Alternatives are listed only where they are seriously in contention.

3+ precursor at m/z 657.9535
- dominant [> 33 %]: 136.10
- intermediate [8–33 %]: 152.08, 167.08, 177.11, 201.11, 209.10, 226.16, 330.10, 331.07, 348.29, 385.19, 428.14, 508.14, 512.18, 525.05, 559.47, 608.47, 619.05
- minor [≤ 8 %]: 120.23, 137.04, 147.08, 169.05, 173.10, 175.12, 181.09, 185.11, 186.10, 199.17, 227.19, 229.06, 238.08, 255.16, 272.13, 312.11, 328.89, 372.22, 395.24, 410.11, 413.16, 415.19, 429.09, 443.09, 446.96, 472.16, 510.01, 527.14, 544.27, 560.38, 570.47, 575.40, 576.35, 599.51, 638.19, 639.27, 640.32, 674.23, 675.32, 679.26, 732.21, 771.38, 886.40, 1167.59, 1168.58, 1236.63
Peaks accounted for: 175.12 is y1 +R, 272.13 is y2 +P, 136.10 is y2^2, 472.16 is y4 +LS, 559.47 is y5 +S, 328.89 is y6^2 +P, 771.38 is y7 +D, 886.40 is y8 +D, 209.10 is b2 +(-17.03)-QP, 413.16 is b4 +GF, 255.16 is y2-NH3, 570.47 is y11-H3PO4^2, 1236.63 is y12-H3PO4, 395.24 is b4-H2O, 181.09 is a2, 238.08 is a3, 385.19 is a4, 619.05 is y12-H3PO4^2 or y11^2, 120.23 is immonium F
Sequences that fit:
* (-17.03)-QPGFPQPS(+79.97)PSDDPSLSPR [possible]
* (-17.03)-QPGFPQPSPS(+79.97)DDPSLSPR [unlikely]
Same sequence; the site is what is uncertain.
Protein: Protein phosphatase 1 regulatory subunit 14A (Ppp1r14a, Q91VC7); Location: 121-138; Protein's organism: Mus musculus; Observed mass: 1970.839 Da

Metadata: The biological material was derived from Mus musculus. The instrument was Orbitrap Fusion Lumos. MS2 resolution: low (0.5 m/z tolerance).